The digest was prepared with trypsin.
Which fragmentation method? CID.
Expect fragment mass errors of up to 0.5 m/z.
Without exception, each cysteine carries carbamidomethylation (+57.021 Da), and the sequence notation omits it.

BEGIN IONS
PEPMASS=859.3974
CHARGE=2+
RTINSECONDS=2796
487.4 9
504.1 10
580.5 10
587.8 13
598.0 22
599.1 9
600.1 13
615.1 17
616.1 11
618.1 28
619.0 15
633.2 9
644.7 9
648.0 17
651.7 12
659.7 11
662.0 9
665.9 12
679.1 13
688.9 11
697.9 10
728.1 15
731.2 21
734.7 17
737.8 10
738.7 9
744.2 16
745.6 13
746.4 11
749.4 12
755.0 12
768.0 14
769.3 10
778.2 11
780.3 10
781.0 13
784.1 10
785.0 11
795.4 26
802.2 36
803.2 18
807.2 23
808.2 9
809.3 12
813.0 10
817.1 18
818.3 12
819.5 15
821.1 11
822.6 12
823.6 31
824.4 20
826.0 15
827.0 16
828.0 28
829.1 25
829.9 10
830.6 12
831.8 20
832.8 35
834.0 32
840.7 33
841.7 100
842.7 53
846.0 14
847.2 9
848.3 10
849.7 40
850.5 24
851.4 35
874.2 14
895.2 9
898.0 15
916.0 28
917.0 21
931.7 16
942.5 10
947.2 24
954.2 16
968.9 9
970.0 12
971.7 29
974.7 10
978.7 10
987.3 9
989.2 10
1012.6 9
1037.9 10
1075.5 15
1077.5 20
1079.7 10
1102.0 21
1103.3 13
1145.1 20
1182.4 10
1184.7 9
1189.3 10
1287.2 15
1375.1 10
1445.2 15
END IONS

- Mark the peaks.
  y4+: 504.1
y5-H2O+: 600.1
y5+: 618.1
y6+: 731.2
b9-H2O+: 784.1
y7+ or b9+: 802.2
b11+: 987.3

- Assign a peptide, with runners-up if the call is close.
  SANASGGAWNALNDDVR
Estimated probability: 99%